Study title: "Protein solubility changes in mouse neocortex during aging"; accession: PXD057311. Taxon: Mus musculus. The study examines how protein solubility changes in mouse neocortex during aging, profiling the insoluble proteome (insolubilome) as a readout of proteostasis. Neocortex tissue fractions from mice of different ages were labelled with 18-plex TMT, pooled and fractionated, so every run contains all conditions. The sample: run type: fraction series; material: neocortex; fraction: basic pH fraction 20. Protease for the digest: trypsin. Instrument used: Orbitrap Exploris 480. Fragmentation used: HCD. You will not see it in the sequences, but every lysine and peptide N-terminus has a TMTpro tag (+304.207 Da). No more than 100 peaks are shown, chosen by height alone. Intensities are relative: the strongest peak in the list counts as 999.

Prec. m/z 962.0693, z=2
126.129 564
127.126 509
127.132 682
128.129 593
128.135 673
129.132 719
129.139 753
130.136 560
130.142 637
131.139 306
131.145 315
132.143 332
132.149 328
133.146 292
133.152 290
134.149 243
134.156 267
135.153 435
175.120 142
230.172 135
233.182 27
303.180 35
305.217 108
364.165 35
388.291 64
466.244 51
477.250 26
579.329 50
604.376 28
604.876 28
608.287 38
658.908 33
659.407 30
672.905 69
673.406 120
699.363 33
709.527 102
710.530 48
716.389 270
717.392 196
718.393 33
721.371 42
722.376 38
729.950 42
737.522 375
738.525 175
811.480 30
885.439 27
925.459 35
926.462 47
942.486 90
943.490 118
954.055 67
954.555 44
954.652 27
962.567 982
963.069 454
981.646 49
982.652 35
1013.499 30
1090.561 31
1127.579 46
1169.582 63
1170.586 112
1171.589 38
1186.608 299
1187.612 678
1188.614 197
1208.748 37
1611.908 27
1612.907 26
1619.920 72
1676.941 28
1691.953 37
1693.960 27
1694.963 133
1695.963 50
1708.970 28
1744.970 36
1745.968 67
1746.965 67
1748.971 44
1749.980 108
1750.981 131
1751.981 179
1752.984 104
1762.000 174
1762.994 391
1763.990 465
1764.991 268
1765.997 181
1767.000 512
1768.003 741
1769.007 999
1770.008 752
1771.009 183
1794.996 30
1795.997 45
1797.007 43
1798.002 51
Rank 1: KPFPEHLYQR (0.99)
Modifications: only the fixed ones; Calculated mass: 1922.1023 Da; Share of listed intensity explained: 54%; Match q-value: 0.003; Protein match: Dihydropyrimidinase-related protein 1 (Crmp1, P97427); Location: 472-481; Precursor neutral mass: 1922.124 Da; Residues the ladder does not order: P2-F3, P4-E5
Assignments:
126.129 → tag reporter
127.126 → tag reporter
127.132 → tag reporter
128.129 → tag reporter
128.135 → tag reporter
129.132 → tag reporter
129.139 → tag reporter
130.136 → tag reporter
130.142 → tag reporter
131.139 → tag reporter
131.145 → tag reporter
132.143 → tag reporter
132.149 → tag reporter
133.146 → tag reporter
133.152 → tag reporter
134.149 → tag reporter
134.156 → tag reporter
135.153 → tag reporter
175.120 → y1
303.180 → y2
305.217 → cleaved tag
364.165 → internal PEH
466.244 → y3
477.250 → internal PEHL
579.329 → y4
604.376 → b5++
604.876 → b5++ 13C
608.287 → internal PFPEH
672.905 → b6++
699.363 → y5-NH3
709.527 → a1
710.530 → a1 13C
716.389 → y5
717.392 → y5 13C
718.393 → y5 13C2
721.371 → internal PFPEHL
722.376 → internal PFPEHL 13C
737.522 → b1
738.525 → b1 13C
925.459 → y7-NH3
942.486 → y7
981.646 → b3
982.652 → b3 13C
1169.582 → y9-NH3
1186.608 → y9